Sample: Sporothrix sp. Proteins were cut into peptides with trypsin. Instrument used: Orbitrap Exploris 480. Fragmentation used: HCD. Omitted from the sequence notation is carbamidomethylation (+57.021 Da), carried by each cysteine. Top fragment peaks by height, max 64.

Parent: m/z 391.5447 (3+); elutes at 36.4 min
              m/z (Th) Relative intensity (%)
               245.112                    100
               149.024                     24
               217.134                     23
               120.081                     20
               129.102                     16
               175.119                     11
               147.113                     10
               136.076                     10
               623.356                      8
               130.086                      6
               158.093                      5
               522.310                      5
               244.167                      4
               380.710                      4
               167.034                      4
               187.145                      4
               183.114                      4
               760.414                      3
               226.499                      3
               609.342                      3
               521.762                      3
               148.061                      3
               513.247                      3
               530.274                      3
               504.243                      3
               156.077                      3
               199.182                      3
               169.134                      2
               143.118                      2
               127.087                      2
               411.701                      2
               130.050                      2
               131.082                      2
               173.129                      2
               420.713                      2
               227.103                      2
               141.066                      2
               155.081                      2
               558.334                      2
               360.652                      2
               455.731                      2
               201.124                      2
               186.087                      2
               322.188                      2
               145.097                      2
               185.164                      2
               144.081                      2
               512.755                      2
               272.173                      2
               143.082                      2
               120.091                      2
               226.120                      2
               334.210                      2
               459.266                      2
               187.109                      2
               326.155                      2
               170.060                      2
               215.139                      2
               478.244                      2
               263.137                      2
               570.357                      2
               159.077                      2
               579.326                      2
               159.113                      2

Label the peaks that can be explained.
175.119 (y1); 322.188 (y2); 522.310 (y4); 623.356 (y5); 760.414 (y6); 380.710 (y6^2+); 530.274 (y9^2+); 158.093 (y1-NH3); 521.762 (y9-NH3^2+); 120.081 (immonium F)

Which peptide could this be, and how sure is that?
LNANHTSLFR
Conf.: 0.99